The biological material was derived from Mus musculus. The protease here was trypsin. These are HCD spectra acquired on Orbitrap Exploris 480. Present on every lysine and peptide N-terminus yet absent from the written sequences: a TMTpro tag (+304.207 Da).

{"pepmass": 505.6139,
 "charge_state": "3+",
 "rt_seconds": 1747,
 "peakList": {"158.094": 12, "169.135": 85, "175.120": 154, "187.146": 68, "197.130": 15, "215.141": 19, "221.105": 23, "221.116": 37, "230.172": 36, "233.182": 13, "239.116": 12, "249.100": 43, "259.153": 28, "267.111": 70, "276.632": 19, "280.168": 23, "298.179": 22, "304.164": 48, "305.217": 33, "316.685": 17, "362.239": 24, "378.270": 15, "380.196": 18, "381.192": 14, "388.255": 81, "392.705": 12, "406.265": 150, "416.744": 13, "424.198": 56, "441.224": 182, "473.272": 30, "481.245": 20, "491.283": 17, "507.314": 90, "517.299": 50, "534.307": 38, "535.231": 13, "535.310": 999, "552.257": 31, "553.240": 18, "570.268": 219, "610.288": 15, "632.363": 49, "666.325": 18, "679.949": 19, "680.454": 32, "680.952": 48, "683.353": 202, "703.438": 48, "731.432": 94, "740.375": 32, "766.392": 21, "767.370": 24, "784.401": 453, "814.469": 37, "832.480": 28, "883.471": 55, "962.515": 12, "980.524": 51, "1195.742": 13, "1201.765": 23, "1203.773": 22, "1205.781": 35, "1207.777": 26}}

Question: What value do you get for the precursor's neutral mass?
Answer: Multiplying (m/z − 1.00728) by 3 gives a neutral mass of 1513.820 Da.

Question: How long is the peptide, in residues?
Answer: Residues: 10.

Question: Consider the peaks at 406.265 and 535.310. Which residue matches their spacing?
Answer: The gap is 129.045, which matches glutamate (E), residue mass 129.043.

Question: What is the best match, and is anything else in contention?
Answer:
#1 TEPVTLEHER, probability 99%

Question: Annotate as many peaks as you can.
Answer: 158.094 y1-NH3, 169.135 internal PV-CO, 175.120 y1, 187.146 internal TL-CO, 197.130 internal PV, 215.141 internal TL, 221.116 y3^2+, 239.116 internal EH-CO, 249.100 internal EH-H2O, 267.111 internal EH, 276.632 y4-H2O^2+, 280.168 internal PVT-H2O, 298.179 internal PVT, 304.164 y2, 305.217 tag ion, 378.270 a1, 380.196 internal LEH, 392.705 y6^2+, 406.265 b1, 424.198 y3-NH3, 441.224 y3, 481.245 internal TLEH, 507.314 a2, 517.299 b2-H2O, 535.310 b2, 552.257 y4-H2O, 553.240 y4-NH3, 570.268 y4, 632.363 b3, 666.325 y5-NH3, 683.353 y5, 703.438 a4, 731.432 b4, 766.392 y6-H2O, 767.370 y6-NH3, 784.401 y6, 814.469 b5-H2O, 832.480 b5, 883.471 y7, 962.515 y8-H2O, 980.524 y8

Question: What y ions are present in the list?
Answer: y1, y2, y3, y4, y5, y6, y7 and y8.